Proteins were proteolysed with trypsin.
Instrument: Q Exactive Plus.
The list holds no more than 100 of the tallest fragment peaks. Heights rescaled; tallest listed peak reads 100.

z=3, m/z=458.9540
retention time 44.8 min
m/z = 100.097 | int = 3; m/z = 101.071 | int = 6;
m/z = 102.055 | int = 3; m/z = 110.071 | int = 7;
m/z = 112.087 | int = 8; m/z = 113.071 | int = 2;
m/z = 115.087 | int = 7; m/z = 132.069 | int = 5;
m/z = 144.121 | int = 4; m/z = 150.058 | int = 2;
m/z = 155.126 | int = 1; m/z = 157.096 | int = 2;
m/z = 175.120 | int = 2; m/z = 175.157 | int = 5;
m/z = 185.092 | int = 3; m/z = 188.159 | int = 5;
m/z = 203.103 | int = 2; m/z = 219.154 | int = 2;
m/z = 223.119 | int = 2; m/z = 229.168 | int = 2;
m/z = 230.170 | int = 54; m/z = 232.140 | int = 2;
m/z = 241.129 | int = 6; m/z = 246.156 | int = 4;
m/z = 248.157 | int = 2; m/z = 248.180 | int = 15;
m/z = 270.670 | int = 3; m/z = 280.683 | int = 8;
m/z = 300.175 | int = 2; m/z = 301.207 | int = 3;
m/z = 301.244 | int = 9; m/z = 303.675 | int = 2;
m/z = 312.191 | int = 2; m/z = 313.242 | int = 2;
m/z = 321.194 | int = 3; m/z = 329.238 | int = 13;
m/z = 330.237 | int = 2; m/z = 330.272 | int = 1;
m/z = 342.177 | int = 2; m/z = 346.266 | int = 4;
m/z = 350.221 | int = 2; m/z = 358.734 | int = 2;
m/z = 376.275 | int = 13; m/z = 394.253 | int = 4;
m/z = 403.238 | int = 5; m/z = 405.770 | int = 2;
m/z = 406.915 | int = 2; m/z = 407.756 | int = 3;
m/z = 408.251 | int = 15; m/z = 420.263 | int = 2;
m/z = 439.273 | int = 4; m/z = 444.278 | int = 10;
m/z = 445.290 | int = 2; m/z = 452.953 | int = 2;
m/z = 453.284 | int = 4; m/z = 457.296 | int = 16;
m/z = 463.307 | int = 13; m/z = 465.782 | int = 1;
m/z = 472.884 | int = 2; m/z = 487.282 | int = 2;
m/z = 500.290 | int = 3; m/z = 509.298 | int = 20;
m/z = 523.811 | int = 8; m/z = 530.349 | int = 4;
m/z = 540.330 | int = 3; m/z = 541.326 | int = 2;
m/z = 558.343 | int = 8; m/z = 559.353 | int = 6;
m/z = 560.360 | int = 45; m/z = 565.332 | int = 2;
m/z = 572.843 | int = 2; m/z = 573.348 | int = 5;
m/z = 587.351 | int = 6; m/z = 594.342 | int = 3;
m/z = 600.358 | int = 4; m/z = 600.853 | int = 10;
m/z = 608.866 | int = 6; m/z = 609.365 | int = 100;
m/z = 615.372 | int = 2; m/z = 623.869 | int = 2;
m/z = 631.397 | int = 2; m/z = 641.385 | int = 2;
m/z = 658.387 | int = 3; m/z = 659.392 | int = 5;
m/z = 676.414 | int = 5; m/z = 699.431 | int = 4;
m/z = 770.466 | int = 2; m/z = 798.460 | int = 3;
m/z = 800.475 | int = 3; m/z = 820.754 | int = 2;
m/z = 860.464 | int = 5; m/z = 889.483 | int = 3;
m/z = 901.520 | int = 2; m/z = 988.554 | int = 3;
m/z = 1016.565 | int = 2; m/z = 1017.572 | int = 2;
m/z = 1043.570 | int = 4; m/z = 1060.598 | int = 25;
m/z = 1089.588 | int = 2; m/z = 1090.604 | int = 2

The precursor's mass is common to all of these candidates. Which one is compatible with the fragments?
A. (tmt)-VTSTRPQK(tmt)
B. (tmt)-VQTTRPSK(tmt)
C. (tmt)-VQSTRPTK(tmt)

(tmt)-VQTTRPSK(tmt), labeled B.

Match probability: 0.99
Fragment matches: tag ion at 230.170 | y3 at 560.360 | b2 at 457.296 | b5++ at 408.251 | y2 at 463.307 | y1 at 376.275 | b1 at 329.238 | a1 at 301.244 | y3++ at 280.683 | b3 at 558.343 | y7++ at 523.811 | immonium R-NH3 at 112.087 | immonium Q at 101.071 | b4 at 659.392 | y4-NH3 at 699.431 | a3 at 530.349 | b5-NH3 at 798.460 | b3-H2O at 540.330 | y5-NH3 at 800.475 | b7++ at 500.290 | y4-NH3++ at 350.221 | precursor-H2O+++ at 452.953 | a4 at 631.397 | b4-H2O at 641.385 | y4++ at 358.734